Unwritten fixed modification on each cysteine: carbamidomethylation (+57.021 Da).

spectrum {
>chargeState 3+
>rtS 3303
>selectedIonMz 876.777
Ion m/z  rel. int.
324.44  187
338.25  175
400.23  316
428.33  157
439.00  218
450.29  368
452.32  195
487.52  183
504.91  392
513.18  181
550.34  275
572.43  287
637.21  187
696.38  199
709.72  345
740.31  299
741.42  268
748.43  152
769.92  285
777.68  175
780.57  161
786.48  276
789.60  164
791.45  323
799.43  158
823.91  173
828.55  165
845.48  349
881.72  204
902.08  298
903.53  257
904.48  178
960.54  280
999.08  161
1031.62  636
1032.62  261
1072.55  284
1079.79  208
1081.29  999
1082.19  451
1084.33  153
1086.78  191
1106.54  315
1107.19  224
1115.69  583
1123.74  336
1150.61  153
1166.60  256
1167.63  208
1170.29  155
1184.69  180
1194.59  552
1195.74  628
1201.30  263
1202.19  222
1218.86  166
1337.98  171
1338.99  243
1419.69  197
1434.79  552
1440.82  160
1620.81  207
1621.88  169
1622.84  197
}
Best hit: ARGDGPWYQYPTIDKALIDHSPK
Estimated probability: 0.99
Alternatives: none
Molecular formula: C120H178N32O35; Calculated monoisotopic mass: 2627.3132 Da; Cleavages seen: 12 of 22; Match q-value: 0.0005; Source protein: NADH dehydrogenase [ubiquinone] 1 beta subcomplex subunit 5, mitochondrial (NDUFB5, A0A8D0U647); Location: 162-184; Residues whose order the peaks leave open: A1-R2, G3-D4, P6-W7, T12-I13, K15-L17, I18-D19, H20-K23
Peaks accounted for: y6 at 696.38, y9^2 at 504.91, y10 at 1123.74, y12 at 1337.98, y13 at 1434.79, y14^2 at 799.43, y18^2 at 1086.78, y21^2 at 1201.30, b4 at 400.23, b7 at 740.31, b8 at 903.53, b8^2 at 452.32, b9 at 1031.62, b10 at 1194.59, b14 at 1620.81, b19^2 at 1081.29, y4-18 at 450.29, a10 at 1166.60, b8 13C at 904.48, b9 13C at 1032.62, b14 13C at 1621.88

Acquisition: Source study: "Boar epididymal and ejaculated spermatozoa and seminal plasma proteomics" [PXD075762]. The biological material was derived from Sus scrofa domesticus. Recorded for this sample: strain: Pietrain; material: epididymal spermatozoa; health: mature fertile; fraction: gel band 17; extract: SDS extraction, SDS-PAGE in-gel tryptic digest. The peptides come from proteins digested with trypsin. Mass spectrometer: LTQ Orbitrap Velos. Fragmentation method: CID. The fragment scans are low resolution (about ±0.5 m/z).